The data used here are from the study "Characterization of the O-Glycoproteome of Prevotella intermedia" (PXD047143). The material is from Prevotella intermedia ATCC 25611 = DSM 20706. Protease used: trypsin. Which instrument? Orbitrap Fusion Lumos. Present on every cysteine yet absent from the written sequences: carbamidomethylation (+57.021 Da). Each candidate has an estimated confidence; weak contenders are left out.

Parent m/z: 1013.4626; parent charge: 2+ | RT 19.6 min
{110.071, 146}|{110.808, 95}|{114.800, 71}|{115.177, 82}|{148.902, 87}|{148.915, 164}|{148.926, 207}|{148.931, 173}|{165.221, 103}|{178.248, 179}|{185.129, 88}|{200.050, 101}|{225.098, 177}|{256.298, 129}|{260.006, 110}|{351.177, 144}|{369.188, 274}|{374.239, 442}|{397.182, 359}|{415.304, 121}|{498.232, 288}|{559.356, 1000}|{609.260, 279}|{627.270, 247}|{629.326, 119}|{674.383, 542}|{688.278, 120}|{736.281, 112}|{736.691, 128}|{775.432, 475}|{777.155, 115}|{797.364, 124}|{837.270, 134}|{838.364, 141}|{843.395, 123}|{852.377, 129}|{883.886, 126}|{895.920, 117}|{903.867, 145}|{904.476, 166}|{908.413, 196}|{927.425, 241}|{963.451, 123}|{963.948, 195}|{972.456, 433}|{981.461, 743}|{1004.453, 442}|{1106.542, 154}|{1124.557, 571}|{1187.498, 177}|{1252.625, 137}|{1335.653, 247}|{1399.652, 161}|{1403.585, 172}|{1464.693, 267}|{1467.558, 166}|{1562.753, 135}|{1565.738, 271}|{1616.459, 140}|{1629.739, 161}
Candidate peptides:
1. ATSHTEM(ox)QGYETDGKGGIK: 99%
Modified residues: oxidation on M7; Theoretical neutral mass: 2024.9109 Da; Precursor mass error: -0.1 ppm; Share of listed intensity explained: 64%; Backbone bonds with an ion: 11 of 18; Protein: PorT family protein (CTI18_05610, A0A2G8IBC9); Neutral mass: 2024.911 Da
Fragment matches: y4 374.239, y6 559.356, y7 674.383, y8 775.432, y9 904.476, y11 1124.557, y12 1252.625, y13 1399.652, y15 1629.739, y17²⁺ 927.425, b4 397.182, b5 498.232, b6 627.270, b13 1467.558, y11-H2O 1106.542, y13-CH4SO 1335.653, y14-CH4SO 1464.693, y15-CH4SO 1565.738, b6-H2O 609.260, b8-CH4SO 838.364, b11-CH4SO 1187.498, a4 369.188, prec-CH4SO²⁺ 981.461, prec-H2O²⁺ 1004.453, int(SH) 225.098, imm. H 110.071